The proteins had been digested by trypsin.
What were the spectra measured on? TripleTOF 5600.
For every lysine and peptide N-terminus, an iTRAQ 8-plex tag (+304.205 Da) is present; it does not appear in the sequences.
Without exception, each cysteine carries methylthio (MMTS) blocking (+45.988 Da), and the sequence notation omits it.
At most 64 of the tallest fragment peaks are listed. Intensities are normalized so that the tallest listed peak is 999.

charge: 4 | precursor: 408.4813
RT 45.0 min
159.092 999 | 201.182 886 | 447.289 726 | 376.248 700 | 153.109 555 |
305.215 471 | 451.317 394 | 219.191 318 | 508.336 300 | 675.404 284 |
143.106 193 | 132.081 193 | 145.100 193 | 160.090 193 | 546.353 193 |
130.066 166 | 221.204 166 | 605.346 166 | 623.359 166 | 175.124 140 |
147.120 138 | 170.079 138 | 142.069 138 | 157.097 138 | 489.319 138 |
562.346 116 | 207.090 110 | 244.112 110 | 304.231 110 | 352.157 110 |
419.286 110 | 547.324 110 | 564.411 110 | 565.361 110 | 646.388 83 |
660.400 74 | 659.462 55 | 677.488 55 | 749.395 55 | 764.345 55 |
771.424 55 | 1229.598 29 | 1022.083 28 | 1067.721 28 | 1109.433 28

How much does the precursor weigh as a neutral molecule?
Using (m/z − 1.00728) × 4, the mass is 1629.896 Da.

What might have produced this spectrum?
AAVEWFDGK
Confidence: 85%
Not ruled out: AAIDWFDGK 15%
The fragments do not clearly separate these candidates.

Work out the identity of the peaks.
imm. W = 159.092; b2 = 447.289; b1 = 376.248; y1 = 451.317; y2 = 508.336; b4 = 675.404; b3 = 546.353; y3-18 = 605.346; y3 = 623.359; a2 = 419.286

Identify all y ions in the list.
y1, y2 and y3.

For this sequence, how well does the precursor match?
The computed m/z is 408.4817; the error is therefore -0.9 ppm.

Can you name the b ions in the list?
b1, b2, b3 and b4.